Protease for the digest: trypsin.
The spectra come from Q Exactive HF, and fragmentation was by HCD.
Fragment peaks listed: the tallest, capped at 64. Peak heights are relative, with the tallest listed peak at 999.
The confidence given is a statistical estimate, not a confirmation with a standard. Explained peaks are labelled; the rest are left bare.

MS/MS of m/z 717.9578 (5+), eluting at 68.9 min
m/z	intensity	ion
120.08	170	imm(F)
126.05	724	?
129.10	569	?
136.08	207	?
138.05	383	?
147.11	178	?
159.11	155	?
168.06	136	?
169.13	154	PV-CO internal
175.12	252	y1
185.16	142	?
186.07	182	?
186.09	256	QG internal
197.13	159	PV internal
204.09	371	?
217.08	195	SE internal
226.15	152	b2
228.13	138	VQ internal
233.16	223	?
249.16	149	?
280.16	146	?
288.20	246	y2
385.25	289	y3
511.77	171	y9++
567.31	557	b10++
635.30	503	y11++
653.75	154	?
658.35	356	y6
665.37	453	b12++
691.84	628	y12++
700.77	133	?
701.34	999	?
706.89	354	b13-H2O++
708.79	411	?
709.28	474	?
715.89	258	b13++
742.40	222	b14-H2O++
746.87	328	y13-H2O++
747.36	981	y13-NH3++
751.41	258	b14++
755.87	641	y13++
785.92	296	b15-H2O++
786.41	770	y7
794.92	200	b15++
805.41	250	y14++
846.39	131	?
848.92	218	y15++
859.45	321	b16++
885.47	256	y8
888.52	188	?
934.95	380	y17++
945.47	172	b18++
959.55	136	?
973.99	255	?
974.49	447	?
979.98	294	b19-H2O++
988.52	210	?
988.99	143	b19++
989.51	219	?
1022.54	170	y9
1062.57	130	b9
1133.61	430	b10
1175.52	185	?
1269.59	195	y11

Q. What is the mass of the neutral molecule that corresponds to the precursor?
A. A neutral mass of 3584.753 Da follows from (m/z − 1.00728) × 5.

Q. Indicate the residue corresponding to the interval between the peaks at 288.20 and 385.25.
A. Gap of 97.05 observed, consistent with residue mass 97.05 for proline (P).

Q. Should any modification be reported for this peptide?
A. Yes. Reportable: carbamidomethylation on C24.

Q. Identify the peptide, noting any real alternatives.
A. KPPVFDQHLAPVTASEGDSVQLSC(cam)HVQGSEPIR, probability 99%